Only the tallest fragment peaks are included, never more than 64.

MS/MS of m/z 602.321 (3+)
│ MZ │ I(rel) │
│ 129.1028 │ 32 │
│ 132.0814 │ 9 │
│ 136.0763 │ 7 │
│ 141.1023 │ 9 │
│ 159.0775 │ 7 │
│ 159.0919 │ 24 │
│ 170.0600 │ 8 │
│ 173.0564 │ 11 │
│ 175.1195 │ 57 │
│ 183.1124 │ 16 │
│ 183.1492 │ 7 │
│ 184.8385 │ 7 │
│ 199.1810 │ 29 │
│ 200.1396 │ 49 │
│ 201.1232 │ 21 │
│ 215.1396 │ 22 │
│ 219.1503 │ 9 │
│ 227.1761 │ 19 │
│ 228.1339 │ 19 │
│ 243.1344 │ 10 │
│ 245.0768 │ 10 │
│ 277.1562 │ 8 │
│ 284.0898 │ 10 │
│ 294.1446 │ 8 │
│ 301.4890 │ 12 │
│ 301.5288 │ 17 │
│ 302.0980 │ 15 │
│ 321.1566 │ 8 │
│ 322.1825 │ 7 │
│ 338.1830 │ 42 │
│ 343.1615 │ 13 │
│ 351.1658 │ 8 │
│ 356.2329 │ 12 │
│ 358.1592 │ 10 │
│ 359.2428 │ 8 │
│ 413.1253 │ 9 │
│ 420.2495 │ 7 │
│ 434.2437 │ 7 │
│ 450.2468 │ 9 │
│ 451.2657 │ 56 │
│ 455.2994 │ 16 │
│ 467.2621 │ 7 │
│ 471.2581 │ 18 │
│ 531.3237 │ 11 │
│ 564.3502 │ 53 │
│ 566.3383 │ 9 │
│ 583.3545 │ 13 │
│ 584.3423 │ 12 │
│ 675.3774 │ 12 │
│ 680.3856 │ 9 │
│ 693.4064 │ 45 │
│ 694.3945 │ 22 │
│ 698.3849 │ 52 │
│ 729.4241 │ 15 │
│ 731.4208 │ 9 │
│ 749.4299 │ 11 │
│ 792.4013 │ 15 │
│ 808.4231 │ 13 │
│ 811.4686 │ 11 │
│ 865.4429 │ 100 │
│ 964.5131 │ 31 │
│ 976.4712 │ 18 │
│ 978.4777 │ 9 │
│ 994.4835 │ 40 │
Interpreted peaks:
* 136.0763 = imm(Y)
* 173.0564 = int GD
* 175.1195 = y1
* 199.1810 = int LL-CO
* 200.1396 = a2
* 215.1396 = int LE-CO
* 219.1503 = b4-H2O(2+)
* 227.1761 = int LL
* 228.1339 = b2
* 243.1344 = int LE
* 245.0768 = int DE
* 277.1562 = int LY
* 284.0898 = int EGD-H2O
* 302.0980 = int EGD
* 321.1566 = y2-NH3
* 338.1830 = y2
* 343.1615 = int VQD
* 356.2329 = b3
* 358.1592 = int DLE
* 434.2437 = y3-NH3
* 451.2657 = y3
* 455.2994 = b4
* 471.2581 = int KVQD
* 564.3502 = y4
* 566.3383 = b5-NH3
* 583.3545 = b5
* 675.3774 = y5-H2O
* 698.3849 = b6
* 808.4231 = y6
* 811.4686 = b7
* 865.4429 = y7
* 976.4712 = y8-H2O
* 994.4835 = y8
Top candidate: NLKVQDLEGDELLYR 99%
Mods: none
Calculated mass: 1803.9367 Da
Intensity explained: 65%
Bonds covered: 12 of 14
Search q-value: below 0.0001
Source protein: DNA-directed RNA polymerase subunit beta' (rpoC, A0ABY6I9X6)
Organism: Streptomyces peucetius
Precursor neutral mass: 1803.941 Da

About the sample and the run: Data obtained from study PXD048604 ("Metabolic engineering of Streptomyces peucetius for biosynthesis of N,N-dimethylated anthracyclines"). The origin of the sample is Streptomyces peucetius subsp. caesius. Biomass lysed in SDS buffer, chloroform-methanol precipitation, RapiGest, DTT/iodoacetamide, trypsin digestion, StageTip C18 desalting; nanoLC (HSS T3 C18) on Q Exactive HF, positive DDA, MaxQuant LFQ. Protease for the digest: trypsin. Fragmentation: HCD; instrument: Q Exactive HF.